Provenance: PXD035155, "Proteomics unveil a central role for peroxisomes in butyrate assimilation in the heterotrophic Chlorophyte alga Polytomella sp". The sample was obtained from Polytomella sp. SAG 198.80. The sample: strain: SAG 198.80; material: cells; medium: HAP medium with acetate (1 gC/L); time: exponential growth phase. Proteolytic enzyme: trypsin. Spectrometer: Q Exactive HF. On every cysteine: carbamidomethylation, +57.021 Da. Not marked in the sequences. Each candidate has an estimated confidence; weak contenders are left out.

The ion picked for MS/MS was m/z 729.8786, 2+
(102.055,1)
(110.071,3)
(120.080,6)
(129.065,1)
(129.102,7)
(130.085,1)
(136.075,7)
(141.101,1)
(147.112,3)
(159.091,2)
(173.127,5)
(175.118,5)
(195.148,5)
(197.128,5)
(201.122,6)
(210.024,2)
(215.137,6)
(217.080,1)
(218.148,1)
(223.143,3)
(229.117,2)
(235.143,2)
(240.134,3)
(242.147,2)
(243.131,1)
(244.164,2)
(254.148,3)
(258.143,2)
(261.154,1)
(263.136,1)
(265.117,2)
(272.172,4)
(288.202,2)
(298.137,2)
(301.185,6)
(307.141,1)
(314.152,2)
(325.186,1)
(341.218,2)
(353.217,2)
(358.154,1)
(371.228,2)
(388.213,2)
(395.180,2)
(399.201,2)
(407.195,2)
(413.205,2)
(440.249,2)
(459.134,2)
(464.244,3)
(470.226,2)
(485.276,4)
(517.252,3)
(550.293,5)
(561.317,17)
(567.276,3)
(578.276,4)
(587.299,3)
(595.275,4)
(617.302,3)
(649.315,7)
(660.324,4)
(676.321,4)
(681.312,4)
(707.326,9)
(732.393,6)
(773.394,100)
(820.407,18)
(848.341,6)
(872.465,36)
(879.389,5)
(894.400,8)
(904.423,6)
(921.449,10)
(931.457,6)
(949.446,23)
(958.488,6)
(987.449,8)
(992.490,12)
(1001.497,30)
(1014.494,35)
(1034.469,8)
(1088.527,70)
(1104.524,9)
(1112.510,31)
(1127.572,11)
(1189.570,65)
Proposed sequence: VGLTSEVPDCLLR
Confidence in the match: 0.99
Competing matches: none close
Calculated monoisotopic mass: 1457.7548 Da
Explained intensity: 51%
Source protein: SET domain-containing protein (PPAR00522_LOCUS1535, A0A7S0UNM8)
Residues: 77-89
Order not fixed by the main ion series: V1-L3, P8-D9, C10-L11
Peak annotations: 102.055 (imm. E), 129.102 (a2), 175.118 (y1), 197.128 (int VP), 201.122 (int EV-28), 215.137 (int LT), 217.080 (int SE), 229.117 (int EV), 288.202 (y2), 353.217 (b4-18), 371.228 (b4), 440.249 (b5-18), 561.317 (y4), 587.299 (b6), 773.394 (y6), 872.465 (y7), 1001.497 (y8), 1088.527 (y9), 1189.570 (y10)